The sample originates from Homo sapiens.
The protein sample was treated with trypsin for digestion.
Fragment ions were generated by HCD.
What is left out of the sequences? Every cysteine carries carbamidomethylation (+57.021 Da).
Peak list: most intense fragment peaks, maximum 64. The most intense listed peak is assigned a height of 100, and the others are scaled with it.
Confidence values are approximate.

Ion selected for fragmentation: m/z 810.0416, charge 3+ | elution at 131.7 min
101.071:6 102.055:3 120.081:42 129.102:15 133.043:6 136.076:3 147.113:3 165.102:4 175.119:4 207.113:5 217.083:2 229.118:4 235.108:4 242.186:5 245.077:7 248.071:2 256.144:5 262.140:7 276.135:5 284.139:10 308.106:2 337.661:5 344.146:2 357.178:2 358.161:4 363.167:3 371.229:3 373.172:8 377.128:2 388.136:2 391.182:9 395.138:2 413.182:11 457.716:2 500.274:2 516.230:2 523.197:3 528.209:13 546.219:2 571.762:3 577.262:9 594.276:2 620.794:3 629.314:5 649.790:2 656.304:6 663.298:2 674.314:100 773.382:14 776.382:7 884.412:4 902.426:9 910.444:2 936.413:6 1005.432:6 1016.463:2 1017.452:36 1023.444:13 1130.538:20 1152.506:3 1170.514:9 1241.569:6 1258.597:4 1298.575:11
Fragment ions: 101.071 = Q immonium | 102.055 = E immonium | 120.081 = F immonium | 129.102 = y1-H2O | 133.043 = C(cam) immonium | 147.113 = y1 | 207.113 = internal-SF-CO | 217.083 = internal-N[+0.9840]E-CO | 229.118 = internal-IN[+0.9840] | 235.108 = internal-SF | 242.186 = b2 | 245.077 = internal-N[+0.9840]E | 248.071 = internal-CS | 256.144 = internal-PW-CO | 262.140 = y2 | 276.135 = internal-FQ | 284.139 = internal-PW | 308.106 = internal-FC | 337.661 = y5 2+ | 344.146 = internal-N[+0.9840]EV | 357.178 = internal-QIN[+0.9840] | 358.161 = internal-IN[+0.9840]E | 363.167 = internal-SFQ | 371.229 = b3 | 373.172 = y3-H2O | 377.128 = internal-FCS-H2O | 388.136 = internal-EEE | 391.182 = y3 | 395.138 = internal-FCS | 413.182 = internal-PWE | 500.274 = b4 | 516.230 = internal-KEEE | 523.197 = internal-CSFQ | 528.209 = internal-PWED | 577.262 = y4 | 620.794 = y10-H2O 2+ | 629.314 = b5 | 649.790 = b10 2+ | 656.304 = y5-H2O | 674.314 = y5 | 773.382 = y6 | 776.382 = b6 | 884.412 = y7-H2O | 902.426 = y7 | 936.413 = b7 | 1005.432 = b8-H2O | 1017.452 = y8 | 1023.444 = b8 | 1130.538 = y9 | 1152.506 = b9-H2O | 1170.514 = b9 | 1241.569 = y10-NH3 | 1258.597 = y10 | 1298.575 = b10
Proposed sequence: LKEEEFCSFQIN[+0.9840]EVPWEDK
Confidence in the match: very high, 99%
Runners-up: none close
Modifications: deamidation on N12; Molecular formula: C109H158N24O37S; Monoisotopic mass: 2427.0940 Da; Mass error: +3.7 ppm; Share of listed intensity explained: 94%; Cleavages seen: 17 of 18; Protein match: Cystatin-D (CST5, P28325); Protein positions: 113-131; Residues the ladder does not order: L1-K2